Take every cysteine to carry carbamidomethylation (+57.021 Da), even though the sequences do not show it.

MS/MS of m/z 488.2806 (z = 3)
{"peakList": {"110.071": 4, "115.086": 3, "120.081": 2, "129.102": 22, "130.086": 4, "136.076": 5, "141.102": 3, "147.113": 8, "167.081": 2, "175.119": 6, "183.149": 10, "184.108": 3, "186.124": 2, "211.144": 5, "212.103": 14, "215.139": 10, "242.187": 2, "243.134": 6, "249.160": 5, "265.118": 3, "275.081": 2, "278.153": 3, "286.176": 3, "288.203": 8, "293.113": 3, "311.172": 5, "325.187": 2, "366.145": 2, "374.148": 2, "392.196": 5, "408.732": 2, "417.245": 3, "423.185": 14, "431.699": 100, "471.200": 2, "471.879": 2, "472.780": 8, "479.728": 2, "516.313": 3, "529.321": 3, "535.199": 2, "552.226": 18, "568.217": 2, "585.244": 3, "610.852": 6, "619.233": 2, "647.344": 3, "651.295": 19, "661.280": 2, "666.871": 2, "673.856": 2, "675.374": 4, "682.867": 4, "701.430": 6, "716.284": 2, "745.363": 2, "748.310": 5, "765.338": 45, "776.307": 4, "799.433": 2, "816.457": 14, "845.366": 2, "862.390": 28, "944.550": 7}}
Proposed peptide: IEYIKDGKVEIR - almost certain, 99%
Mods: none
Elemental formula: C66H111N17O20
Precursor mass error: +0.6 ppm
Order taken from the database: G7-K8
Peak labels: y1 at 175.119, y2 at 288.203, y3 at 417.245, y4 at 516.313, y6 at 701.430, y7 at 816.457, y7(2+) at 408.732, y8 at 944.550, y8(2+) at 472.780, y9(2+) at 529.321, y10(2+) at 610.852, y11(2+) at 675.374, b2 at 243.134, y7-17 at 799.433, a2 at 215.139, immonium Y at 136.076

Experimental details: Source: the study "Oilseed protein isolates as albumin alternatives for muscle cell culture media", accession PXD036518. Sample details: organism: Brassica napus; material: rapeseed protein isolate; extract: alkaline extraction, acid precipitation, soluble at pH 7.2, ultrafiltration 3 kDa. The enzyme used for digestion was trypsin. The measurements used Orbitrap Exploris 480 as the mass spectrometer and HCD for fragmentation.